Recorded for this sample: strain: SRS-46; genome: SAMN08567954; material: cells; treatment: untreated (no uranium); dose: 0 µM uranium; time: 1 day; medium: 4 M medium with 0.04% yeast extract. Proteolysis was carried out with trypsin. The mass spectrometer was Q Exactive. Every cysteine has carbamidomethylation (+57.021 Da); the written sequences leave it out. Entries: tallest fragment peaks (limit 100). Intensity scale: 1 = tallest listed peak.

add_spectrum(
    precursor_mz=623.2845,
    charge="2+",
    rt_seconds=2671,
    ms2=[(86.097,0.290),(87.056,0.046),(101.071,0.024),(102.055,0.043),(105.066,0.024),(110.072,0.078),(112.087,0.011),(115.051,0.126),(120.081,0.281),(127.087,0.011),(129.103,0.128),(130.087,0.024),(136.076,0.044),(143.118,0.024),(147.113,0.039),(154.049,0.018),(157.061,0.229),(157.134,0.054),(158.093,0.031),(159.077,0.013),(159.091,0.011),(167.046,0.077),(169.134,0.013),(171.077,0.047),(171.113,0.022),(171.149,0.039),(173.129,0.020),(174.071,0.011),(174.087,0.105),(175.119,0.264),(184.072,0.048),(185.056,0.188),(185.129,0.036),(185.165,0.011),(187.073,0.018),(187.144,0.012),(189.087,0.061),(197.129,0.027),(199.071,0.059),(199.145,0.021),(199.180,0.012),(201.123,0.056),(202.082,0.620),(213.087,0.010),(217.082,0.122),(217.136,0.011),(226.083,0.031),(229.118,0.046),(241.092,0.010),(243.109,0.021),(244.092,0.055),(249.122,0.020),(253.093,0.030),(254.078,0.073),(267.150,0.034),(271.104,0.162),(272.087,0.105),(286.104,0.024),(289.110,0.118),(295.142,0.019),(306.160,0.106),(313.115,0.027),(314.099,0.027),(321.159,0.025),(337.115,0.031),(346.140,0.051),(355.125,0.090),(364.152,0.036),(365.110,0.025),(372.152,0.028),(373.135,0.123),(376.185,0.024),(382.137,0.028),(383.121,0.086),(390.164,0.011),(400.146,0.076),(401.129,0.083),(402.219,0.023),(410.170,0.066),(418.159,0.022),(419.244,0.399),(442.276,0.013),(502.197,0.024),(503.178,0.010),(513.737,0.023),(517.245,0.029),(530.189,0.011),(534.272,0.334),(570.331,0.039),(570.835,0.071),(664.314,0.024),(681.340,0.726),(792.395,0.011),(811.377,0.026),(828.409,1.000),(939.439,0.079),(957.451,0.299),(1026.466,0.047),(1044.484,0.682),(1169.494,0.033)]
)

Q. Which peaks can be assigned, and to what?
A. 86.097 is imm. L/I; 87.056 is imm. N; 102.055 is imm. E; 112.087 is imm. R-17; 120.081 is imm. F; 158.093 is y1-17; 174.087 is a2; 175.119 is y1; 184.072 is b2-18; 185.056 is b2-17; 189.087 is internal SE-28; 199.071 is internal SE-18; 201.123 is internal DL-28; 202.082 is b2; 217.082 is internal SE; 229.118 is internal DL; 267.150 is internal FF-28; 271.104 is b3-18; 272.087 is b3-17; 295.142 is internal FF; 306.160 is y2; 346.140 is internal SEF-18; 364.152 is internal SEF; 376.185 is internal FDL; 390.164 is a4; 400.146 is b4-18; 401.129 is b4-17; 402.219 is y3-17; 410.170 is internal FFD; 418.159 is b4; 419.244 is y3; 513.737 is y8-18(2+); 517.245 is y4-17; 534.272 is y4; 664.314 is y5-17; 681.340 is y5; 811.377 is y6-17; 828.409 is y6; 939.439 is y7-18; 957.451 is y7; 1026.466 is y8-18; 1044.484 is y8

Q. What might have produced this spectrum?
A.
1. SNSEFFDLMR (prob. 0.99)

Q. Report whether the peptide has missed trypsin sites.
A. No missed cleavages.

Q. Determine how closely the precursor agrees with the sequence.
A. Theory gives m/z 623.2821; the error is then +3.9 ppm.

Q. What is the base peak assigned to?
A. m/z 828.409 is identified as y6, representing the last 6 residues (FFDLMR), charge 1+.